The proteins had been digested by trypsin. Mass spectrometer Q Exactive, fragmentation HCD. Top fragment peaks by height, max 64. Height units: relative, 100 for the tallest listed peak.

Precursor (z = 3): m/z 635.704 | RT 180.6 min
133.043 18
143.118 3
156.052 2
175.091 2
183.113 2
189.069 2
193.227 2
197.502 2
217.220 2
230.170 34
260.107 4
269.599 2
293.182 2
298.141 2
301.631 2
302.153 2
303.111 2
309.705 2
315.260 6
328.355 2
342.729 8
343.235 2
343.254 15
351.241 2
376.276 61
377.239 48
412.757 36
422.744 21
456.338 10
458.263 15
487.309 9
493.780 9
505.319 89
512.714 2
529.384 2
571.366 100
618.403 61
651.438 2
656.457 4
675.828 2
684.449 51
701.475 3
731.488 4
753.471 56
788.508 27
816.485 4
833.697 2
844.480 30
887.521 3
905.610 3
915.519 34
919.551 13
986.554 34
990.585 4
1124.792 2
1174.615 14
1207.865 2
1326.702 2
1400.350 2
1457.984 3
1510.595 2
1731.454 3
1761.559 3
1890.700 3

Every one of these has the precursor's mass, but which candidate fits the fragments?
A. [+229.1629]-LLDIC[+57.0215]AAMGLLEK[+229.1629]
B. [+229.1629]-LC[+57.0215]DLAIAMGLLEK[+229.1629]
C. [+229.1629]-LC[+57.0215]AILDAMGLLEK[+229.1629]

Answer A: [+229.1629]-LLDIC[+57.0215]AAMGLLEK[+229.1629]. For the b and y ions, the match counts are 16 for A, 12 for B and 12 for C.

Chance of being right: 99%
Fragment ions: 376.276 (y1) | 505.319 (y2) | 618.403 (y3) | 309.705 (y3++) | 731.488 (y4) | 788.508 (y5) | 919.551 (y6) | 990.585 (y7) | 343.254 (b1) | 456.338 (b2) | 571.366 (b3) | 684.449 (b4) | 844.480 (b5) | 915.519 (b6) | 986.554 (b7) | 1174.615 (b9) | 487.309 (y2-H2O) | 315.260 (a1) | 656.457 (a4) | 816.485 (a5) | 887.521 (a6) | 189.069 (int(MG)) | 260.107 (int(AMG)) | 302.153 (int(MGL)) | 303.111 (int(C[+57.0215]AA)) | 133.043 (immonium C(cam)) | 230.170 (cleaved tag)